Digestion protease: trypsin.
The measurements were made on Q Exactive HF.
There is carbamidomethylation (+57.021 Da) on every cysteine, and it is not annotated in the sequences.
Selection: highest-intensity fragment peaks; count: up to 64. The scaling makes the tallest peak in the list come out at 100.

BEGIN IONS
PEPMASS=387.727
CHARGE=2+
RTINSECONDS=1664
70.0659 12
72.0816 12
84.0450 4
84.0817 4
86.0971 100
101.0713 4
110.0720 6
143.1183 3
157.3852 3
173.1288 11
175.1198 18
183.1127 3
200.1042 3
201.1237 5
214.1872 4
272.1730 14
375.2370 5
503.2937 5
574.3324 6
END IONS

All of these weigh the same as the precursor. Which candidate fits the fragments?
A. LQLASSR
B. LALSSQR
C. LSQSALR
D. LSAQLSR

The answer is LSAQLSR, option D. Matched b and y fragment ions: 1 for A, 1 for B, 3 for C and 5 for D.

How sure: 98%
Peak identities:
84.0450 imm(Q-NH3)
86.0971 imm(L/I)
101.0713 imm(Q)
173.1288 a2
175.1198 y1
183.1127 b2-H2O
200.1042 internal AQ
201.1237 b2
375.2370 y3
503.2937 y4
574.3324 y5